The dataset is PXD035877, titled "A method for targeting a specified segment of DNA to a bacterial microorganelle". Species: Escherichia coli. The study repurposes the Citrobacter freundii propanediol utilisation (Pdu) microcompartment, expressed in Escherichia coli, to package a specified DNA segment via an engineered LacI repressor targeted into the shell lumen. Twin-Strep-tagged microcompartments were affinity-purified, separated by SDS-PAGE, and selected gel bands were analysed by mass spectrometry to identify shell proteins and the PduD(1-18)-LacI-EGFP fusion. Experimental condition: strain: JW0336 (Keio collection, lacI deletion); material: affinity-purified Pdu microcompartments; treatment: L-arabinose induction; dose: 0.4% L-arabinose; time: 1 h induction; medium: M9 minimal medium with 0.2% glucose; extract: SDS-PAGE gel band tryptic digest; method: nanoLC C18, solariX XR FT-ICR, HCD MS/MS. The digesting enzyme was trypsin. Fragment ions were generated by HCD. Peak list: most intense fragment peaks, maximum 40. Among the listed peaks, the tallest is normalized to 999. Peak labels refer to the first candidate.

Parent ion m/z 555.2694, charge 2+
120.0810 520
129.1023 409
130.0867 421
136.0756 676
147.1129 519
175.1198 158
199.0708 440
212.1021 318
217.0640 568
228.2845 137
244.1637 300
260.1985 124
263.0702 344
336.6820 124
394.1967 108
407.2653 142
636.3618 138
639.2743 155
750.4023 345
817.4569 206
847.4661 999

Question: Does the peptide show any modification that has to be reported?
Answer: Yes, the following: oxidation on M1.

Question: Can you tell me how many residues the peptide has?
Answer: Number of residues: 9.

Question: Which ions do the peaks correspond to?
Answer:
* 120.0810 = imm. F
* 129.1023 = y1-H2O
* 130.0867 = y1-NH3
* 147.1129 = y1
* 199.0708 = b2-CH4SO
* 212.1021 = internal PN
* 260.1985 = y2
* 263.0702 = b2
* 407.2653 = y3
* 636.3618 = y5
* 639.2743 = b6-CH4SO
* 847.4661 = y7

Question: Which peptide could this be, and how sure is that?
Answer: M[Oxidation]DPNTQFLK (99%)

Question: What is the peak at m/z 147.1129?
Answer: m/z 147.1129 represents y1, namely the last residue (K), charge 1+.

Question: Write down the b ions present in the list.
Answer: b2.

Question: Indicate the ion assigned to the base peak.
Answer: The peak at m/z 847.4661 is y7: the last 7 residues (PNTQFLK), charge 1+.

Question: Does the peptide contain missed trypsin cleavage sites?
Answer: Missed sites: 0.